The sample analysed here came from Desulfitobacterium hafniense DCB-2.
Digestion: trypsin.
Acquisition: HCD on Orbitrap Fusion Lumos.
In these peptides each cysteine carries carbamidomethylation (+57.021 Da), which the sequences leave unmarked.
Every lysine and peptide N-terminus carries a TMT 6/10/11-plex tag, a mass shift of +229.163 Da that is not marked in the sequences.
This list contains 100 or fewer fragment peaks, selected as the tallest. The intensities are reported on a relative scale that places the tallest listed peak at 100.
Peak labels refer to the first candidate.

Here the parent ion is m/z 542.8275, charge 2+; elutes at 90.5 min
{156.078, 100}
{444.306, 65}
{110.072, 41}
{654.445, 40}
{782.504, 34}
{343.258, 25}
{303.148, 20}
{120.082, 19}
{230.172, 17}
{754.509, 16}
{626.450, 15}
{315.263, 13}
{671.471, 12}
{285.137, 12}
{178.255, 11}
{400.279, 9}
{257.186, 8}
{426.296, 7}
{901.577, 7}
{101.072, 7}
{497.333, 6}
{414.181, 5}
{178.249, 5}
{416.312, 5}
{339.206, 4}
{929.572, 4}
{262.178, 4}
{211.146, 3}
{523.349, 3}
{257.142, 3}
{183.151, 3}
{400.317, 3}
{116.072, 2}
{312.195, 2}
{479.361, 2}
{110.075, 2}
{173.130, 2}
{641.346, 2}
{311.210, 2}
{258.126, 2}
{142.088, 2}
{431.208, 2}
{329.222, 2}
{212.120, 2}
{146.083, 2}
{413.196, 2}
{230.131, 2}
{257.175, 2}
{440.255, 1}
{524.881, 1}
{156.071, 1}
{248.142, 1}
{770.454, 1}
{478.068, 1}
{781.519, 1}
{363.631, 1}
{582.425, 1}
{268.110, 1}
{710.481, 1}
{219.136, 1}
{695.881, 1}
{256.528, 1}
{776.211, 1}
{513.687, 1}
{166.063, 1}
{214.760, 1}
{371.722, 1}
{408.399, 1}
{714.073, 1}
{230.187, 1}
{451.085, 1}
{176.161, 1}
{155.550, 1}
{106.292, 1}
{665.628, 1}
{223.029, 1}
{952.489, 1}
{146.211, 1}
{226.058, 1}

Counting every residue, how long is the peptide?
7 amino acid residues.

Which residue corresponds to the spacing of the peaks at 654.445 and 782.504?
With a residue mass of 128.059, glutamine (Q) matches the gap of 128.059.

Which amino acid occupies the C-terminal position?
Histidine (H).

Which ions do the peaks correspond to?
Q immonium 101.072; H immonium 110.072; F immonium 120.082; y1 156.078; PL-CO internal 183.151; PL internal 211.146; intact tag 230.172; y2-H2O 285.137; y2 303.148; TPL internal 312.195; a1 315.263; PLQ internal 339.206; b1 343.258; y3-H2O 413.196; y3-NH3 414.181; a2 416.312; b2-H2O 426.296; y3 431.208; TPLQ internal 440.255; b2 444.306; b3-H2O 523.349; a4 626.450; y5 641.346; b4 654.445; a5 754.509; b5 782.504; a6 901.577; b6 929.572

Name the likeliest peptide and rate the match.
LTPLQFH
Match confidence: fairly confident, 90%
Could also be: none

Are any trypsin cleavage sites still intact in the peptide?
No missed sites.

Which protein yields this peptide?
Multifunctional fusion protein (msrA, B8FW60), residues 188 to 194.

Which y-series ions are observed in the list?
y1, y2, y3 and y5.

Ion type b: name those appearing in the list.
b1, b2, b4, b5 and b6.